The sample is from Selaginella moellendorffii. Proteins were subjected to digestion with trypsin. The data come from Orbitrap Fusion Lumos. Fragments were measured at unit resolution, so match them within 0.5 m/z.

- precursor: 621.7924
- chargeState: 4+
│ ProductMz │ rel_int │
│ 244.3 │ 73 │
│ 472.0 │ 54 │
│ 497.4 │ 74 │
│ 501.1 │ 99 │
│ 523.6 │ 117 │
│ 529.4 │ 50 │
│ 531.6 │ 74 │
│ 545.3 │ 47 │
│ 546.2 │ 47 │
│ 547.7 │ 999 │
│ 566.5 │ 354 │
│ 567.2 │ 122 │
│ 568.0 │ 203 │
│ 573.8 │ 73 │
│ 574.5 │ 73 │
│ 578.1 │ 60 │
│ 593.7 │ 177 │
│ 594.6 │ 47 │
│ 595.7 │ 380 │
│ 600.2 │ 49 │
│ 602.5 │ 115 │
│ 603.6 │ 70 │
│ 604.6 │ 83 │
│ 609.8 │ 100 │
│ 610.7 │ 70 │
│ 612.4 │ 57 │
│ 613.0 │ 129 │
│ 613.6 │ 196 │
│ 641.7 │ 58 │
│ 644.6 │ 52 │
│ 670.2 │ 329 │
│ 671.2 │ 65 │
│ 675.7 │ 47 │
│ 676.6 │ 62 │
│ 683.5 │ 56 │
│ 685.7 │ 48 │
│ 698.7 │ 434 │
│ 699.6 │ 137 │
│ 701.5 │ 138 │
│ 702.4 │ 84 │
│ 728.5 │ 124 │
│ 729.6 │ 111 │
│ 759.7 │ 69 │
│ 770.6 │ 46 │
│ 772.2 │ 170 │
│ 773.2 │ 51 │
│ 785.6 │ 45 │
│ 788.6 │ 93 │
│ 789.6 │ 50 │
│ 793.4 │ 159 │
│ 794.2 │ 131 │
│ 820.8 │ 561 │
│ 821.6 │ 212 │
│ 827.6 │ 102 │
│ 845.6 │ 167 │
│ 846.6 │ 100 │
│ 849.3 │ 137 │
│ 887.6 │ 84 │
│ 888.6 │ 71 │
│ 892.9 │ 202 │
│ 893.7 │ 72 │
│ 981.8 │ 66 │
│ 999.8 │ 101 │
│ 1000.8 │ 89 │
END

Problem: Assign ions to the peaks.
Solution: 547.7 (y(14)+++), 820.8 (y(14)++), 698.7 (y(12)++), 595.7 (y(4)+ or y(16)+++), 566.5 (y(15)+++), 670.2 (y(11)++), 568.0 (y(9)++), 892.9 (y(16)++), 593.7 (b(12)-H2O++), 772.2 (y(13)++), 845.6 (b(8)+), 701.5 (b(6)+), 849.3 (y(15)++), 602.5 (b(5)+ or b(12)++), 827.6 (b(8)-H2O+), 846.6 (b(8)+ isotope), 788.6 (b(7)+), 531.6 (b(4)+), 683.5 (b(6)-H2O+), 472.0 (b(9)++), 770.6 (b(7)-H2O+)

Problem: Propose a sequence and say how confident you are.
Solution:
#1 EHTYAVSGPFGGFPTEPDYEKR [99%]

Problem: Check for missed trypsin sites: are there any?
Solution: 1 found, after K21.

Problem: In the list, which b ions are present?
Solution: b4, b6, b7, b8 and b9.

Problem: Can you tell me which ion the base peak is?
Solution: m/z 547.7 represents y(14)+++, namely the last 14 residues (PFGGFPTEPDYEKR), charge 3+.